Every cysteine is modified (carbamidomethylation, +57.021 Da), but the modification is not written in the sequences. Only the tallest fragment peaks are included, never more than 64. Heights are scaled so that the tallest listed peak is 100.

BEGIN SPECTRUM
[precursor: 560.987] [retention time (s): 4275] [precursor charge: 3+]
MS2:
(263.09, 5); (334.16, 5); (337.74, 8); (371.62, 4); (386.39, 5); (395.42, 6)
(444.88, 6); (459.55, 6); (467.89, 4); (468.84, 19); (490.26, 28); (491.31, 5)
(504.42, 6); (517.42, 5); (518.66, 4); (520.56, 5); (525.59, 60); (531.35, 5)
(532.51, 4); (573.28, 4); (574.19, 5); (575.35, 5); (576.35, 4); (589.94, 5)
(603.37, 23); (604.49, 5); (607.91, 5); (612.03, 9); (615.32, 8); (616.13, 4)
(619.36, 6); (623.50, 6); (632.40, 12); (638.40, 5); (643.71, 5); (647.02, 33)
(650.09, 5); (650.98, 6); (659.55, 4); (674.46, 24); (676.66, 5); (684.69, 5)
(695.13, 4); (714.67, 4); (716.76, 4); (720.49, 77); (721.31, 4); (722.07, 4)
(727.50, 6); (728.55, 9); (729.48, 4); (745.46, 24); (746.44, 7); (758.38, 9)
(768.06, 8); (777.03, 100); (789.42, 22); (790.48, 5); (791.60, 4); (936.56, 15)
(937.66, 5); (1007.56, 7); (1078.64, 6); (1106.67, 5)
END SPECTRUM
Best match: KLFWGIFDALSQKK
ID confidence: very strong
PTMs: none
Calculated monoisotopic mass: 1679.9399 Da
Share of listed intensity explained: 74%
Observed mass: 1679.939 Da
Assignments:
y6^2+	337.74
y7^2+	395.42
y8^2+	468.84
y4	490.26
y4 13C	491.31
b8^2+	504.42
y9^2+	525.59
y5	603.37
y5 13C	604.49
b5-NH3	615.32
b5-NH3 13C	616.13
b5	632.40
y11^2+	647.02
y6	674.46
y12^2+	720.49
b6-H2O	727.50
b6	745.46
b6 13C	746.44
b13^2+ or y13-H2O^2+	768.06
y13^2+	777.03
y7	789.42
y7 13C	790.48
y8	936.56
y8 13C	937.66
b8	1007.56
b9	1078.64
y10	1106.67

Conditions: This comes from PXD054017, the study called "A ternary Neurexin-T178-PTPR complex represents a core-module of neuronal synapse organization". Organisms in this study: Mus musculus and Rattus norvegicus. Experimental condition: material: brain membrane fraction; treatment: affinity purification with anti-GBRG2; method: Orbitrap Elite, CID top10. Proteins were digested with trypsin. Fragment tolerance: 0.5 m/z.